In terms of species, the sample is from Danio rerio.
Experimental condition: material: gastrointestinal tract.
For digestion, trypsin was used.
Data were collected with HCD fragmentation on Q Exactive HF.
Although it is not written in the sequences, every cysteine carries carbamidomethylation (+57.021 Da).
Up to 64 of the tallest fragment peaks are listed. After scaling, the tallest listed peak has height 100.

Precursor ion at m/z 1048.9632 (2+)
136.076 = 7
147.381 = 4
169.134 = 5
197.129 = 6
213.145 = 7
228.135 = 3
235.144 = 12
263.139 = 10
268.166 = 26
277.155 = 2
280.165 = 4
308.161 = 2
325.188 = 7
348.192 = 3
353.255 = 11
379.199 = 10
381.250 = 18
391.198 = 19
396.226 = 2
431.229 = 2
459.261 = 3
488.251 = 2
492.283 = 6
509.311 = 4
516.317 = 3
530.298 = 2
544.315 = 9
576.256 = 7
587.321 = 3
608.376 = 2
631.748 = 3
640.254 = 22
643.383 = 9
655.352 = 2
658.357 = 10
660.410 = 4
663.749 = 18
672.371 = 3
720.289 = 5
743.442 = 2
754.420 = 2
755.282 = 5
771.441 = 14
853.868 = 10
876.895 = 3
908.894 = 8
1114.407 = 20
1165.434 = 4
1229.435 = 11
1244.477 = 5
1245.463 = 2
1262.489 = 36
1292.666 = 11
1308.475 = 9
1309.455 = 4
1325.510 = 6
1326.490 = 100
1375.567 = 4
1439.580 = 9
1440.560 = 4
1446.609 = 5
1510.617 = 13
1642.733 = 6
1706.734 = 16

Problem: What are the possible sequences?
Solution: YVQPVALPN[+0.9840]GCAADGTM[+15.9949]CR
Estimated confidence: high

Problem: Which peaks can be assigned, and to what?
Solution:
ion	m/z
imm. Y	136.08
internal PV-28	169.13
internal PV	197.13
internal VQ	228.14
a2	235.14
b2	263.14
internal PVA	268.17
internal VQP	325.19
internal PVAL	381.25
b3	391.20
internal QPVA	396.23
b4	488.25
y5-64	576.26
b5	587.32
y12-64^2	631.75
y5	640.25
b6	658.36
y12^2	663.75
y13^2	720.29
a7	743.44
b7-17	754.42
y6	755.28
b7	771.44
y16^2	853.87
y17-18^2	908.89
y10	1114.41
y11-64	1165.43
y11	1229.44
y12-64	1262.49
y12-18	1308.48
y12-17	1309.46
y12	1326.49
y13-64	1375.57
y13	1439.58
y14-64	1446.61
y14	1510.62
y16-64	1642.73
y16	1706.73

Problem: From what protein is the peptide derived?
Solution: Serine protease 59, tandem duplicate 2 isoform X1 (prss59.2, A0AC58HF42), residues 133 to 151 (other genes whose proteins hold it: 1).

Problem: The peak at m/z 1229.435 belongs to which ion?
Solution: m/z 1229.435 is assigned as y11, that is, the last 11 residues (NGCAADGTMCR), charge 1+.

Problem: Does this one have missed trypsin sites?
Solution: None.

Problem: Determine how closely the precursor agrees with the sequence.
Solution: Against the calculated m/z of 1048.9635, the error is -0.3 ppm.